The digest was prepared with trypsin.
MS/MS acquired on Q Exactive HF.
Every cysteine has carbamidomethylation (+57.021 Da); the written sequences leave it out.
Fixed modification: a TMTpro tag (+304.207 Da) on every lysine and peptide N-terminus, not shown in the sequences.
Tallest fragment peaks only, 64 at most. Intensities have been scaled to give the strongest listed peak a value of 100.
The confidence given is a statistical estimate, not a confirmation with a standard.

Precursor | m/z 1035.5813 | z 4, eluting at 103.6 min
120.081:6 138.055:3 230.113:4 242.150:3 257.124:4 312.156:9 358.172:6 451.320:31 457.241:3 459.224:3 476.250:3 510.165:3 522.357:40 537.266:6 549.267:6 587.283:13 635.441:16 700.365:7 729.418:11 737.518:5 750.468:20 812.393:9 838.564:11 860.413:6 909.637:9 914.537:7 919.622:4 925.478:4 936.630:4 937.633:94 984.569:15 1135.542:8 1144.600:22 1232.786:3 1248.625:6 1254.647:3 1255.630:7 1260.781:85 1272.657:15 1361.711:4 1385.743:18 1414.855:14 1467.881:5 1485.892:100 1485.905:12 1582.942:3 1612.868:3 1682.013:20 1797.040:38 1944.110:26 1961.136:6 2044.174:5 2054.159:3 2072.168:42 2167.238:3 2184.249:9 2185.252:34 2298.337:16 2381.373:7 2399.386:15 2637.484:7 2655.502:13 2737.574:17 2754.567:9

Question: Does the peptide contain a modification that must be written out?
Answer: No, nothing to report.

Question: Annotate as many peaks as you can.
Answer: 1485.892 (b9); 937.633 (b3); 1260.781 (b6); 2072.168 (b14); 522.357 (y2); 1797.040 (b12); 2185.252 (b15); 451.320 (y1); 1944.110 (b13); 1144.600 (y7); 750.468 (y4); 1682.013 (b11); 1385.743 (y9); 2298.337 (b16); 635.441 (y3); 984.569 (y6); 1272.657 (y8); 2399.386 (b17); 1414.855 (b8); 2655.502 (b19); 587.283 (int. PVDFQ); 838.564 (b2); 909.637 (a3); 312.156 (int. PVD); 2754.567 (b20); 1255.630 (y8-NH3); 700.365 (int. PVDFQL); 2381.373 (b17-H2O); 2637.484 (b19-H2O); 537.266 (int. PGAPVD); 120.081 (imm F); 358.172 (int. TQQ); 549.267 (int. PPEPGA); 2044.174 (a14); 1467.881 (b9-H2O); 737.518 (b1); 230.113 (int. TQ); 257.124 (int. QQ); 919.622 (b3-H2O); 2054.159 (b14-H2O); 459.224 (int. PVDF); 457.241 (int. TQQV); 1254.647 (y8-H2O); 1612.868 (y11); 510.165 (int. CAYD); 1232.786 (a6); 2167.238 (b15-H2O); 1582.942 (b10); 242.150 (int. QL)

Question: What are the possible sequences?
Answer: KTVPPEPGAPVDFQLLTQQVIQCAYDIAK
Estimated confidence: 99%
Competing matches: -

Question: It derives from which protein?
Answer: ARF GTPase-activating protein GIT1 (Git1, Q9Z272), residues 727 to 755.

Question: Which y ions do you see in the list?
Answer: y1, y2, y3, y4, y6, y7, y8, y9 and y11.